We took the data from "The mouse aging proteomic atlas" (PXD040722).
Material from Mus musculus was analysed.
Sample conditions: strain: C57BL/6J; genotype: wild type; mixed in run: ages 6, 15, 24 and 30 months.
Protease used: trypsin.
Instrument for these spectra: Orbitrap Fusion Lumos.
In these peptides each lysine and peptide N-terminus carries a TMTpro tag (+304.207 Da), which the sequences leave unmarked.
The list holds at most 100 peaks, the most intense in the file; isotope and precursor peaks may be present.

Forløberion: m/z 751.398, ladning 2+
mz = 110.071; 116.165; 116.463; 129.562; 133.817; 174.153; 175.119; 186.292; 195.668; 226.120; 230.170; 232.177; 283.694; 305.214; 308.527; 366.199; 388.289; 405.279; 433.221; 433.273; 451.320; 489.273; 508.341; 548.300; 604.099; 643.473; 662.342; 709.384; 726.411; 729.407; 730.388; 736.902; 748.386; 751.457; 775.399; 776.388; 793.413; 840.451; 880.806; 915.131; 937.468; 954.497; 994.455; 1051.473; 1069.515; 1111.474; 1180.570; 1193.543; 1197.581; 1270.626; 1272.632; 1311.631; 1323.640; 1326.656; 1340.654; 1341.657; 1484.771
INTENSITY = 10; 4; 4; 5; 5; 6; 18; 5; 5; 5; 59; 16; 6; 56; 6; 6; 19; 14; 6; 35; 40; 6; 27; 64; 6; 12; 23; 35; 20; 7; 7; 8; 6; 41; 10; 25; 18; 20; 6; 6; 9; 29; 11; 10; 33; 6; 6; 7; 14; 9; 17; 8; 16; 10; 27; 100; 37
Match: QDNNW(+31.99)GK - strong
Formula: C52[13C]14H102N14[15N]4O21
Monoisotopic mass: 1500.7818 Da
Share of listed intensity explained: 44%
Bonds covered: 6 of 6
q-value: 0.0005
Protein's organism: Mus musculus
Neutral mass: 1500.781 Da
Order not shown by the fragments: none
Marked peaks: [(451.320, "y1"), (508.341, "y2"), (726.411, "y3"), (840.451, "y4"), (954.497, "y5"), (1069.515, "y6"), (433.273, "b1"), (548.300, "b2"), (662.342, "b3"), (776.388, "b4"), (994.455, "b5"), (1051.473, "b6"), (709.384, "y3-NH3"), (937.468, "y5-NH3"), (405.279, "a1"), (748.386, "a4"), (305.214, "cleaved tag")]